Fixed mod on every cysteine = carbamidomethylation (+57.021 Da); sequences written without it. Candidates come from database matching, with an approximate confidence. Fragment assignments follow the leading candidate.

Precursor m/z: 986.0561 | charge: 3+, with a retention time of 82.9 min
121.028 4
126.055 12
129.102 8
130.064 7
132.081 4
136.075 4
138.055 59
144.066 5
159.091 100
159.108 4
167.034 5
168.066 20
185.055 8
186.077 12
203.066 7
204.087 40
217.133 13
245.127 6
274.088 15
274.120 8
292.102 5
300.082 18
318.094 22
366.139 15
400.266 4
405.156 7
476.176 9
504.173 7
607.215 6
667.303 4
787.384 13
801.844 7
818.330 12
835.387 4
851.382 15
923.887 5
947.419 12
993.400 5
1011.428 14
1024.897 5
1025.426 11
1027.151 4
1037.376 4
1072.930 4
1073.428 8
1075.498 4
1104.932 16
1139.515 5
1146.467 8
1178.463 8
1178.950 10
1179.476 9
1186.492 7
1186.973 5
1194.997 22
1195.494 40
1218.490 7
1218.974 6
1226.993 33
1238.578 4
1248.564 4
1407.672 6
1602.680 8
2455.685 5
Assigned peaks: 129.10 (y1-H2O), 136.08 (imm(Y)), 159.09 (imm(W)), 185.06 (b2-H2O), 203.07 (b2), 300.08 (b3-H2O), 318.09 (b3), 405.16 (PFC internal), 476.18 (a4), 504.17 (b4), 607.22 (PFCSD internal), 667.30 (y5), 787.38 (y7-CH4SO), 801.84 (y12(2+)), 851.38 (y7), 923.89 (y14(2+)), 947.42 (y8-CH4SO), 993.40 (y8-H2O), 1011.43 (y8), 1072.93 (y17-CH4SO(2+)), 1073.43 (y17-CH4SO(2+) isotope), 1104.93 (y17(2+)), 1139.52 (y9), 1146.47 (y18-CH4SO(2+)), 1178.46 (y18(2+)), 1195.00 (y19-CH4SO(2+)), 1195.49 (y19-CH4SO(2+) isotope), 1218.49 (y19-NH3(2+)), 1226.99 (y19(2+)), 1238.58 (y10-CH4SO), 1602.68 (y12)
Best hit: DSDWPFCSDEDWNYKCPSGCRM(ox)K
Probability: 99%
Modified residues: oxidation on M22 | Chemical formula: C124H174N34O43S4 | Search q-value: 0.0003 | Protein's organism: Homo sapiens

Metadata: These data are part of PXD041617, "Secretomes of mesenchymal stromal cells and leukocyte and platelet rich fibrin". This sample is of Homo sapiens origin. The study compares the secreted proteome of human bone marrow mesenchymal stromal cells with that of leukocyte- and platelet-rich fibrin, an established growth-factor therapy, in the context of wound healing and regeneration. Conditioned media from three donors per group were analysed by label-free quantitative proteomics, with an additional pooled sample per group. The sample: material: L-PRF conditioned medium; extract: conditioned medium, 3 kDa ultrafiltration. Digest: trypsin. Fragmentation was carried out by HCD, with LTQ Orbitrap Elite as the instrument.